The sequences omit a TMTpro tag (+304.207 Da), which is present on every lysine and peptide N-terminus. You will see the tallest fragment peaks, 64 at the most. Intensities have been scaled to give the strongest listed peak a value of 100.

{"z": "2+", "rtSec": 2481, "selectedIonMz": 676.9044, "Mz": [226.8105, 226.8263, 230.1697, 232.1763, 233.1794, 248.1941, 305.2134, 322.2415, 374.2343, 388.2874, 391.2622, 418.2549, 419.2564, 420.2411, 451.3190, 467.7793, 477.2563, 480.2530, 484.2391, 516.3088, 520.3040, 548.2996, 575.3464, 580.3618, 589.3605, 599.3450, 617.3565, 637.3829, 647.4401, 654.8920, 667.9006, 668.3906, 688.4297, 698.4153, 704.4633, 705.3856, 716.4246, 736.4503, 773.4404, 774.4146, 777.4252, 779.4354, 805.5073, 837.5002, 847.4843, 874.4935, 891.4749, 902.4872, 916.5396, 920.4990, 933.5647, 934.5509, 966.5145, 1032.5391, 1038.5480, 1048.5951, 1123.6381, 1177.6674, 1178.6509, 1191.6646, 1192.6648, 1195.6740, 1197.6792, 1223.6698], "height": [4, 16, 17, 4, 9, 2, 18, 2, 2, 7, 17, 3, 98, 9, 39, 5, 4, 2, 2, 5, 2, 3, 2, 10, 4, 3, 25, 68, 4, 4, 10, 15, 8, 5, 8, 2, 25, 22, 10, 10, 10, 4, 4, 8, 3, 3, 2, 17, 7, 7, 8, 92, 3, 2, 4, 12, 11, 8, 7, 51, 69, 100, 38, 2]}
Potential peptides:
1. NPTVGEK, 99%
Modifications: only the fixed ones
Molecular formula: C47[13C]14H103N11[15N]4O18
Backbone bonds with an ion: 6 of 6
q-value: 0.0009
Source protein: Mvk protein (mvk, Q6MMJ8)
Taxon: Bdellovibrio bacteriovorus
Measured neutral mass: 1351.794 Da
Explained peaks: 451.3190 (y1), 580.3618 (y2), 637.3829 (y3), 736.4503 (y4), 837.5002 (y5), 934.5509 (y6), 467.7793 (y6²⁺), 419.2564 (b1), 516.3088 (b2), 617.3565 (b3), 716.4246 (b4), 773.4404 (b5), 902.4872 (b6), 916.5396 (y6-H2O), 599.3450 (b3-H2O), 698.4153 (b4-H2O), 391.2622 (a1), 589.3605 (a3), 688.4297 (a4), 874.4935 (a6), 667.9006 (precursor-H2O²⁺), 668.3906 (precursor-NH3²⁺), 484.2391 (PTVGE internal), 305.2134 (intact tag)

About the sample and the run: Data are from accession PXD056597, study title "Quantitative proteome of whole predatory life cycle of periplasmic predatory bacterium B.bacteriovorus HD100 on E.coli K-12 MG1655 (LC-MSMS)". The specimen is from Bdellovibrio bacteriovorus HD100. Recorded for this sample: strain: HD100 and K-12 MG1655; material: cell pellet; genotype: wild type; medium: Ca/HEPES buffer. The proteins underwent trypsin digestion. The measurements were made on Orbitrap Fusion Lumos.